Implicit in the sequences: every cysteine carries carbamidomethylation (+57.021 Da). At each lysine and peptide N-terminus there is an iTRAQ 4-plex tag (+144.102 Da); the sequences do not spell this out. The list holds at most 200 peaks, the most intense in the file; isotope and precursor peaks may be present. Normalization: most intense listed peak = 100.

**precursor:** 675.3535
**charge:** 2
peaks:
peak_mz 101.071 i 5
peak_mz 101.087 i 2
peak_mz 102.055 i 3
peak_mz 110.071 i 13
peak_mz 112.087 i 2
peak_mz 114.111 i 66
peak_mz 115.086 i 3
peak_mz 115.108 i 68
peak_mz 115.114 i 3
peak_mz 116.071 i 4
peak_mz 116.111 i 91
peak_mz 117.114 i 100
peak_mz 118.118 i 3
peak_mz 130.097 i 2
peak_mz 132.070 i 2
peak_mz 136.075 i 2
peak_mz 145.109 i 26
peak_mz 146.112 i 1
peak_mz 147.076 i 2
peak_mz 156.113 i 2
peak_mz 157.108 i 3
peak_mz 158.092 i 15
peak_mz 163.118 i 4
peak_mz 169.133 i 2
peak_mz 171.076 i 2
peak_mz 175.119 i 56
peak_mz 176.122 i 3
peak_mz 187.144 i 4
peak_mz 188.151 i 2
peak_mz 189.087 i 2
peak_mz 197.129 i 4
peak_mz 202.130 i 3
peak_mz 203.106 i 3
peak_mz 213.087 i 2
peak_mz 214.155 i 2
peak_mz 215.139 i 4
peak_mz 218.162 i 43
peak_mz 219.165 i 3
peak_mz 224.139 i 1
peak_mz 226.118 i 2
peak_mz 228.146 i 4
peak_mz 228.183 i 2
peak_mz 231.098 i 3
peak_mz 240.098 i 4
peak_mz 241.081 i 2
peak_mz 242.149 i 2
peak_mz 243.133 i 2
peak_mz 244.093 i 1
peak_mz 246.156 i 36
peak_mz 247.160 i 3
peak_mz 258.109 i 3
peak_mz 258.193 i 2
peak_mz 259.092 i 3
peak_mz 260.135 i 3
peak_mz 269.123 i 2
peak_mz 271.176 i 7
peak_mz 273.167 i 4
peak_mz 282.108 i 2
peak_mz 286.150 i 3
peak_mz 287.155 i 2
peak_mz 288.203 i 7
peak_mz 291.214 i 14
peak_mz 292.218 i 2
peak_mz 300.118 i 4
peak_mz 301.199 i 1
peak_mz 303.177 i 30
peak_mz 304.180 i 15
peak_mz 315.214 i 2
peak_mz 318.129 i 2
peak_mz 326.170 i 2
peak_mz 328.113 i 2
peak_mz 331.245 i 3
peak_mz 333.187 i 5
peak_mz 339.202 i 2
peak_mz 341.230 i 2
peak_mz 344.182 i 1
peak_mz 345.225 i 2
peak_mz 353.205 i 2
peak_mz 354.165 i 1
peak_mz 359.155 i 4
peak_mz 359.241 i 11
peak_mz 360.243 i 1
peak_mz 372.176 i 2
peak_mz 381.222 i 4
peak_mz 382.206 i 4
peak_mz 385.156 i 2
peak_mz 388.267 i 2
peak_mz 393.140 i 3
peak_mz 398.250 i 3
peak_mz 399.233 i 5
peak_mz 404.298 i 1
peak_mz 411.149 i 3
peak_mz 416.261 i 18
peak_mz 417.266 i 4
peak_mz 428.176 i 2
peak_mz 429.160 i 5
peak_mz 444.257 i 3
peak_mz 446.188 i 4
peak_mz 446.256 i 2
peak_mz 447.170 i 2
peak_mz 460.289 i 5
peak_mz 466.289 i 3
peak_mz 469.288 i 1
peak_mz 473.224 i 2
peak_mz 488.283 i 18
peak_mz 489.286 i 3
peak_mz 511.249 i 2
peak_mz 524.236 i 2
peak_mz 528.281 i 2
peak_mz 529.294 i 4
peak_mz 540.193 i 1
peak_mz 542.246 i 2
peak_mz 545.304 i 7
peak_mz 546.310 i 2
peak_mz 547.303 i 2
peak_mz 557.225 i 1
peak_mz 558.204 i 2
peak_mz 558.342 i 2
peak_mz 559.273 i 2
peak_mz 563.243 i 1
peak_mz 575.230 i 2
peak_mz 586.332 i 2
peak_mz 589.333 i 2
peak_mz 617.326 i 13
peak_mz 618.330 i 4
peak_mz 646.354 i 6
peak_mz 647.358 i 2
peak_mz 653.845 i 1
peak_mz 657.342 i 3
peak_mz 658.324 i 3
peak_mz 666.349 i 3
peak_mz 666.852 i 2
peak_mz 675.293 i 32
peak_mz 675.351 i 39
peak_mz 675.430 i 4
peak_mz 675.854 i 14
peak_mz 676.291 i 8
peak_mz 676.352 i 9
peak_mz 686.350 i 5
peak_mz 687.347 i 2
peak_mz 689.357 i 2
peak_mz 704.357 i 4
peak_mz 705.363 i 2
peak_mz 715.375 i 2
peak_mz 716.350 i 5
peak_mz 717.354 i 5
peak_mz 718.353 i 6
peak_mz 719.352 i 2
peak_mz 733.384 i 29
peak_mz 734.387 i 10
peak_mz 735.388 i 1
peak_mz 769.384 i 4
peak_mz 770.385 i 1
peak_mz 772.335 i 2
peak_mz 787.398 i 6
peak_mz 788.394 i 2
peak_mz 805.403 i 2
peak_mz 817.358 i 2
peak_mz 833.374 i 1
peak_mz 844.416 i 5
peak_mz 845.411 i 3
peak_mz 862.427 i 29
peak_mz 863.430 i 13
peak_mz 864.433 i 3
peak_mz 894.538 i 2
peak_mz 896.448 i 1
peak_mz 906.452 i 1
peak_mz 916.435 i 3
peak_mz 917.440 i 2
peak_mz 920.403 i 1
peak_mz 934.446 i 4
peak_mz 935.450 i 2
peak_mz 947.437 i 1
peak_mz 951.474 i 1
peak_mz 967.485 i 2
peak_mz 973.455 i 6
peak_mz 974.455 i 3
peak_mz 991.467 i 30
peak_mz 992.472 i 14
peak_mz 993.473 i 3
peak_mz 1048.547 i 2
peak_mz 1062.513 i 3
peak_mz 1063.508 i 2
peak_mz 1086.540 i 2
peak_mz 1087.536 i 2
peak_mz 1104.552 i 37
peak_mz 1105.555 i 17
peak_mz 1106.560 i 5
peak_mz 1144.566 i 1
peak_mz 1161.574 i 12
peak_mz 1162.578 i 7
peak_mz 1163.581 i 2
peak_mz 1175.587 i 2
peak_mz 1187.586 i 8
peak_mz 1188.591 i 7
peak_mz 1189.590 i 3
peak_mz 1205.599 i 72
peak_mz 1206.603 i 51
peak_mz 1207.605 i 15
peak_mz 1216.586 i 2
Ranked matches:
- TLEESTEQIR (confident)
Modified residues: only the fixed ones
Matched intensity: 68%
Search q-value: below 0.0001
Measured neutral mass: 1348.692 Da
Order not shown by the fragments: none
Assigned peaks: 101.071 Imm-Q, 102.055 Imm-E, 112.087 Imm-R-NH3, 114.111 reporter ion, 115.108 reporter ion, 115.114 reporter ion, 116.111 reporter ion, 117.114 reporter ion, 118.118 reporter ion isotope, 145.109 cleaved tag, 146.112 cleaved tag isotope, 157.108 y1-H2O, 158.092 y1-NH3, 171.076 internal ST-H2O, 175.119 y1, 176.122 y1 isotope, 189.087 internal ST, 213.087 internal TE-H2O, 214.155 internal QI-CO, 215.139 internal LE-CO, 218.162 a1, 219.165 a1 isotope, 231.098 internal TE, 240.098 internal EQ-H2O, 241.081 internal EE-H2O, 242.149 internal QI, 243.133 internal LE, 246.156 b1, 247.160 b1 isotope, 258.109 internal EQ, 259.092 internal EE, 271.176 y2-NH3, 288.203 y2, 300.118 internal EST-H2O, 318.129 internal EST, 331.245 a2, 341.230 b2-H2O, 354.165 internal LEE-H2O, 359.155 internal TEQ, 359.241 b2, 360.243 b2 isotope, 372.176 internal LEE, 398.250 y3-H2O, 399.233 y3-NH3, 416.261 y3, 417.266 y3 isotope, 446.188 internal STEQ, 447.170 internal EEST, 460.289 a3, 488.283 b3, 489.286 b3 isotope, 528.281 y4-NH3, 545.304 y4, 546.310 y4 isotope, 589.333 a4, 617.326 b4, 618.330 b4 isotope, 646.354 y5, 647.358 y5 isotope, 666.349 parent-H2O++, 666.852 parent-H2O++ isotope, 675.351 parent++, 675.854 parent++ isotope, 676.352 parent++ 2nd isotope, 686.350 b5-H2O, 687.347 b5-H2O isotope, 704.357 b5, 705.363 b5 isotope, 715.375 y6-H2O, 716.350 y6-NH3, 733.384 y6, 734.387 y6 isotope, 735.388 y6 2nd isotope, 787.398 b6-H2O, 805.403 b6, 844.416 y7-H2O, 862.427 y7, 863.430 y7 isotope, 864.433 y7 2nd isotope, 906.452 a7, 916.435 b7-H2O, 917.440 b7-H2O isotope, 934.446 b7, 935.450 b7 isotope, 973.455 y8-H2O, 974.455 y8-H2O isotope, 991.467 y8, 992.472 y8 isotope, 993.473 y8 2nd isotope, 1062.513 b8, 1063.508 b8 isotope, 1086.540 y9-H2O, 1087.536 y9-H2O isotope, 1104.552 y9, 1105.555 y9 isotope, 1106.560 y9 2nd isotope, 1175.587 b9

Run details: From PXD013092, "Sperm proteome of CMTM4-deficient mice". The sample material stems from Mus musculus. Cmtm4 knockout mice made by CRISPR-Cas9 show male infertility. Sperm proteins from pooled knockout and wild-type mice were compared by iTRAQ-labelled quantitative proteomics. The sample: material: sperm; itraq mix: Cmtm4 knockout and wild type. The peptides result from digestion with trypsin. Spectra from Q Exactive.